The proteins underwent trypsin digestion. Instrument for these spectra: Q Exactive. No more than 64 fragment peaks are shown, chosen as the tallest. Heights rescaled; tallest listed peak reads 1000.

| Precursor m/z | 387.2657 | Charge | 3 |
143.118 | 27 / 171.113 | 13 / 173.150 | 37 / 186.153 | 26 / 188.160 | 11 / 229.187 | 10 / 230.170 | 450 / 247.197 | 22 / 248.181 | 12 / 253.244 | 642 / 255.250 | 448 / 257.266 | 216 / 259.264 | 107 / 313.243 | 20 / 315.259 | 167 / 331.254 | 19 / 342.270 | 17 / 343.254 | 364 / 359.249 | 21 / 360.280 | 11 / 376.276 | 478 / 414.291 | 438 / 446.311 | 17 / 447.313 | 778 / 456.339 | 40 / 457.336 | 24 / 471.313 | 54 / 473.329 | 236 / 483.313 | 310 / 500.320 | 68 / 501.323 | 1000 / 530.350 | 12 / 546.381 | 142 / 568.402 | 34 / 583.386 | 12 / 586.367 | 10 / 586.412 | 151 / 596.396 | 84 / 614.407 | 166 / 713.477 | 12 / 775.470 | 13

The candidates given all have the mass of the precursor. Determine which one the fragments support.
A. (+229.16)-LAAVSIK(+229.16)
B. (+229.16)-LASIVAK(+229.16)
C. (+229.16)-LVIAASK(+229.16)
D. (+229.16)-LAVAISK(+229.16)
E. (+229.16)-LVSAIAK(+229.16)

(+229.16)-LASIVAK(+229.16) (B). A count of matched b and y ions gives 3 for A, 8 for B, 2 for C, 3 for D and 4 for E.

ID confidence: 0.99
Labelled peaks: 376.276 is y1, 447.313 is y2, 546.381 is y3, 343.254 is b1, 414.291 is b2, 501.323 is b3, 614.407 is b4, 713.477 is b5, 359.249 is y1-NH3, 483.313 is b3-H2O, 596.396 is b4-H2O, 315.259 is a1, 473.329 is a3, 586.412 is a4, 143.118 is internal VA-CO, 171.113 is internal VA, 230.170 is intact tag